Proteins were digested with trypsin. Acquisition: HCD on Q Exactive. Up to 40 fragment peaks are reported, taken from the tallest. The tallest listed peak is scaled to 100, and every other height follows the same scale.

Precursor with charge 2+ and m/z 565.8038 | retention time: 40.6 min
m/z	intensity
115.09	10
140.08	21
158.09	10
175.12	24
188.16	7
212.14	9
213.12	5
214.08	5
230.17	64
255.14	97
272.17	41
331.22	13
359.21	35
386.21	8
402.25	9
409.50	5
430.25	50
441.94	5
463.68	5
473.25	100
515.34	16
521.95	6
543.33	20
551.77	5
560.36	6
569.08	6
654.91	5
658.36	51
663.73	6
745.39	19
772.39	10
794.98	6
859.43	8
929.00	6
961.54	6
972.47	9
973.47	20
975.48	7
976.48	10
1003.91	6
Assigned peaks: {"y1+ +R": 175.12, "y2+ +P": 272.17, "y3+ +N": 386.21, "y4+ +S": 473.25, "y7+ +ALD": 772.39, "b1+ +[TMT6plex]-E": 359.21, "b2+ +A": 430.25, "b3+ +L": 543.33, "b4+ +D": 658.36, "b5+ +S": 745.39, "b6+ +N": 859.43, "y1-NH3+": 158.09, "y2-NH3+": 255.14, "a1+": 331.22, "a2+": 402.25, "a3+": 515.34, "intact tag": 230.17}
Sequences that fit:
* [TMT6plex]-EALDSNPR 99%
Mods: a TMT 6/10/11-plex tag on the N-terminus
Mass error: +0.0 ppm
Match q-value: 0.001
Observed mass: 1129.593 Da
Order not shown by the fragments: none